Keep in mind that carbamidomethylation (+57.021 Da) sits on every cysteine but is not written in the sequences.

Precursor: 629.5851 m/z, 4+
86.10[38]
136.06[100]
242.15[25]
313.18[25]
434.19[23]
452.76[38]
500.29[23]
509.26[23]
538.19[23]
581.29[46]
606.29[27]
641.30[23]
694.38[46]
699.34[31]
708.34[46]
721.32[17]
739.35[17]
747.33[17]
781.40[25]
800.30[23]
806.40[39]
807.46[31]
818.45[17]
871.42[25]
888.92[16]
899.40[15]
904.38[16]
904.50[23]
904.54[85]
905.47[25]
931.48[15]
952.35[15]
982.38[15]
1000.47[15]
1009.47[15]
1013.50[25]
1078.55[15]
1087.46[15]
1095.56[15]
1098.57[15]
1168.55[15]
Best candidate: DPATGQAHTAHTNLPVPLIYVGDK (confidence 90%)
Modifications: none
Formula: C112H175N31O35
Calculated mass: 2514.2867 Da
Cleavages seen: 6 of 23
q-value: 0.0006
Neutral mass: 2514.311 Da
Order taken from the database: D1-A7, H8-L14, P15-V16, Y20-K24
Ion assignments:
86.10[38] = imm L/I
136.06[100] = n/a
242.15[25] = n/a
313.18[25] = n/a
434.19[23] = n/a
452.76[38] = y8^2
500.29[23] = n/a
509.26[23] = n/a
538.19[23] = n/a
581.29[46] = y5
606.29[27] = n/a
641.30[23] = b7
694.38[46] = y6
699.34[31] = b14-18^2
708.34[46] = b14^2
721.32[17] = n/a
739.35[17] = n/a
747.33[17] = n/a
781.40[25] = n/a
800.30[23] = n/a
806.40[39] = b16^2
807.46[31] = y7
818.45[17] = n/a
871.42[25] = n/a
888.92[16] = n/a
899.40[15] = n/a
904.38[16] = n/a
904.50[23] = y8
904.54[85] = n/a
905.47[25] = n/a
931.48[15] = n/a
952.35[15] = n/a
982.38[15] = n/a
1000.47[15] = n/a
1009.47[15] = n/a
1013.50[25] = n/a
1078.55[15] = n/a
1087.46[15] = n/a
1095.56[15] = n/a
1098.57[15] = n/a
1168.55[15] = n/a

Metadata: Source organism: Escherichia coli. Experimental condition: extract: phosphopeptide enrichment. The proteins were cleaved with trypsin. The measurements were made on TripleTOF 5600.